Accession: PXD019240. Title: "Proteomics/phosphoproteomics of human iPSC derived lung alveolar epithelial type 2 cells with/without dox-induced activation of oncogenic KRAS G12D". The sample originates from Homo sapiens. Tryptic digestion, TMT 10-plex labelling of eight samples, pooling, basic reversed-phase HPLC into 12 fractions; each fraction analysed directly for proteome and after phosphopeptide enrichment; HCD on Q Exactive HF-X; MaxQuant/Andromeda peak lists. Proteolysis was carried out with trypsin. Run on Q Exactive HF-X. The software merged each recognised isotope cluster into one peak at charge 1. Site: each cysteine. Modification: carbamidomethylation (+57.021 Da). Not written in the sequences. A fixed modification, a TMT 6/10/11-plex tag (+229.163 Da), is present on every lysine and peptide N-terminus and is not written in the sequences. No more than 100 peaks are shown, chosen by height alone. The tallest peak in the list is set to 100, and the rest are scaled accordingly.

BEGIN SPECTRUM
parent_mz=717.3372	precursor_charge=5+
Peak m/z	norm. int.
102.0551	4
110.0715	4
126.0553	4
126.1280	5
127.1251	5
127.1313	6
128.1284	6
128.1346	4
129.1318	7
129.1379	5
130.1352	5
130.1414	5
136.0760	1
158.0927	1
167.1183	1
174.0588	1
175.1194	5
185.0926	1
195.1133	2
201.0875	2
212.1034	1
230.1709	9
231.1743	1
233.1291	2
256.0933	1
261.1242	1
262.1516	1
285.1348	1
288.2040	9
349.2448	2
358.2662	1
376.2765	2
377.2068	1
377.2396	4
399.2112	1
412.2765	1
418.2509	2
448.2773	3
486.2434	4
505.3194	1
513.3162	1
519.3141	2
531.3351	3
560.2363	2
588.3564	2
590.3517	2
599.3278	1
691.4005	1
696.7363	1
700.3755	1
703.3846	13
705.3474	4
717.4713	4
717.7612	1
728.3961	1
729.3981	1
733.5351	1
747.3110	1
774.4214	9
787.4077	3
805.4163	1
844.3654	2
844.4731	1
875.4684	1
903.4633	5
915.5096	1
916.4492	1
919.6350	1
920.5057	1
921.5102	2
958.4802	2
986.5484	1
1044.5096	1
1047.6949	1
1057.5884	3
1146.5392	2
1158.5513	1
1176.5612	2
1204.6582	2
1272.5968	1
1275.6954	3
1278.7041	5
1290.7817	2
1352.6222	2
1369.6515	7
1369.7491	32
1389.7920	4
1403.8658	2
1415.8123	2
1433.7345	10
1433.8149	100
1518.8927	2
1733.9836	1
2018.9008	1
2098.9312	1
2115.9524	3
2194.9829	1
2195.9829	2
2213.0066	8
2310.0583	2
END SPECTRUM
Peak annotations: 102.06 E immonium, 110.07 H immonium, 126.13 reporter ion, 127.13 reporter ion, 127.13 reporter ion, 128.13 reporter ion, 128.13 reporter ion, 129.13 reporter ion, 129.14 reporter ion, 130.14 reporter ion, 130.14 reporter ion, 136.08 Y immonium, 158.09 y(1)-NH3, 175.12 y(1), 230.17 cleaved tag, 231.17 cleaved tag M+1, 262.15 y(2), 399.21 y(3), 418.25 b(2), 486.24 y(4), 531.34 b(3), 560.24 int PPYSD, 588.36 b(4), 599.33 y(5), 700.38 y(6), 703.38 b(5), 747.31 int PYSDFH, 774.42 b(6), 787.41 y(7), 875.47 a(7), 903.46 b(7), 916.45 y(8), 1044.51 y(9), 1158.55 y(10), 1176.56 b(10), 1272.60 y(11), 1352.62 y(12)-NH3, 1369.65 y(12), 2018.90 y(17), 2098.93 y(18)-NH3, 2115.95 y(18), 2194.98 y(19)-H2O, 2195.98 y(19)-H2O M+1, 2213.01 y(19), 2310.06 y(20)
Leading candidate: STLGDAEASDPPPPYSDFHPNNQESTLSHSR [99%]
Modifications: only the fixed ones
Mass error: -0.0 ppm
Explained intensity: 39%
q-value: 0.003
Source protein: BRISC complex subunit Abraxas 2 (ABRAXAS2, Q15018)
Protein positions: 294-324
Species: Homo sapiens
Precursor neutral mass: 3581.650 Da
Residues the ladder does not order: S1-T2, A8-D10, Y15-H19